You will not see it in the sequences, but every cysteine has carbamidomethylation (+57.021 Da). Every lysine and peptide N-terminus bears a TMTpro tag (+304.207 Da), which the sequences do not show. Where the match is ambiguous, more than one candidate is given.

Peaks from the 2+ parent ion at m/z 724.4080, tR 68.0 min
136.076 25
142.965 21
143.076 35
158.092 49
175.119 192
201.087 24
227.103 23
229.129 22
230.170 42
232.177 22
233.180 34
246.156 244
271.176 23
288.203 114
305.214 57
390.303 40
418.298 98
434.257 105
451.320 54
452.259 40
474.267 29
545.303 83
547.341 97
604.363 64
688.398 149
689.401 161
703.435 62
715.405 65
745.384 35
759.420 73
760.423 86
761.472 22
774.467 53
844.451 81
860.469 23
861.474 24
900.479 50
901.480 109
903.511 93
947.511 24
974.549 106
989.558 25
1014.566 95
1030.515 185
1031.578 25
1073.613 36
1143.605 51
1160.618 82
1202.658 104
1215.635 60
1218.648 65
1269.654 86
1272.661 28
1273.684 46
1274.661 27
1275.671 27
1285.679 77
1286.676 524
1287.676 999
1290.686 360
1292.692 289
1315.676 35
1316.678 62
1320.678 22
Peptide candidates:
  LGEVAEAVEAR (fairly high, 95%)
  LEGVAEAVEAR (very low, 5%)
These differ by one swap of neighbours.
Mods: only the fixed ones
Formula: C56[13C]7H107N15[15N]2O21
Calculated mass: 1446.8003 Da
Mass error: +0.8 ppm
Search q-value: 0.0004
Protein: Calcipressin-1 (Rcan1, Q9JHG6)
Position in protein: 10-20
Observed mass: 1446.801 Da
Matched peaks (first sequence): 158.092 y1-NH3, 175.119 y1, 229.129 y2-NH3, 246.156 y2, 305.214 tag ion, 390.303 a1, 418.298 b1, 474.267 y4, 545.303 y5, 604.363 b3, 703.435 b4, 715.405 precursor-H2O^2, 745.384 y7, 774.467 b5, 844.451 y8, 903.511 b6, 974.549 b7, 1030.515 y10, 1073.613 b8, 1202.658 b9, 1273.684 b10

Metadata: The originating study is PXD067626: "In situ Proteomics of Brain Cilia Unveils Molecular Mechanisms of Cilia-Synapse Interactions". The material is from Mus musculus. The sample: extract: streptavidin-enriched biotinylated proteins; fraction: fraction 2. Proteins were digested with trypsin. Dissociation method: HCD.